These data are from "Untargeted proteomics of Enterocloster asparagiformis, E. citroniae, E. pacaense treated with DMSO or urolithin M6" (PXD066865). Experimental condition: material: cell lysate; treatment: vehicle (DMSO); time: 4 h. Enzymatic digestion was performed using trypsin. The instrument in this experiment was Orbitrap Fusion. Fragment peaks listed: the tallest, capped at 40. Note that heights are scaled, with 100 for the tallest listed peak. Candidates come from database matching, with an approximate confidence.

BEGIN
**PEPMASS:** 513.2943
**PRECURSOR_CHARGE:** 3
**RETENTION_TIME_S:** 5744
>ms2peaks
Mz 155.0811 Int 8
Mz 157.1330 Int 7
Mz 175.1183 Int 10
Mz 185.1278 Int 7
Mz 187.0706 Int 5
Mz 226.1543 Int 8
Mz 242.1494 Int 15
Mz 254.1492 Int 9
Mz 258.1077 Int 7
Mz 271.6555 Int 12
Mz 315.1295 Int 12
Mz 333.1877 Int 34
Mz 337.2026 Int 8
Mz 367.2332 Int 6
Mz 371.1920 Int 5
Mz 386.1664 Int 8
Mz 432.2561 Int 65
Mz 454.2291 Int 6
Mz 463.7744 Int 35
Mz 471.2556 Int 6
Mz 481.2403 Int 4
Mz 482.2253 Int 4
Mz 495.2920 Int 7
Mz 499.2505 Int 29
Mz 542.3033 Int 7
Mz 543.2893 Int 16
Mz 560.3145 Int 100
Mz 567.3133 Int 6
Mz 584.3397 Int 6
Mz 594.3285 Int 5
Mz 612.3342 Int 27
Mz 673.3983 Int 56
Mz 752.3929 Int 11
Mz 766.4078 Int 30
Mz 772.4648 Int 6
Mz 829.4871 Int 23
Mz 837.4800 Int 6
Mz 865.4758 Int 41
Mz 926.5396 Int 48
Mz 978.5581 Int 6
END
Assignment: IAGEQLPGVIQVSAR 0.99
Modified residues: none; Error: -0.9 ppm; Species: Enterocloster citroniae; Observed mass: 1536.861 Da
Marked peaks: 155.0811 is int(PG); 157.1330 is a2; 175.1183 is y1; 185.1278 is b2; 187.0706 is int(GE); 242.1494 is b3; 254.1492 is int(PGV); 258.1077 is int(EQ); 271.6555 is y5-H2O²⁺; 315.1295 is int(GEQ); 333.1877 is y3; 337.2026 is y6²⁺; 367.2332 is int(LPGV); 371.1920 is b4; 386.1664 is int(AGEQ); 432.2561 is y4; 463.7744 is y9²⁺; 471.2556 is a5; 481.2403 is b5-H2O; 482.2253 is b5-NH3; 495.2920 is int(PGVIQ); 499.2505 is b5; 542.3033 is y5-H2O; 543.2893 is y5-NH3; 560.3145 is y5; 584.3397 is y11²⁺; 594.3285 is b6-H2O; 612.3342 is b6; 673.3983 is y6; 766.4078 is b8; 772.4648 is y7; 829.4871 is y8; 837.4800 is a9; 865.4758 is b9; 926.5396 is y9; 978.5581 is b10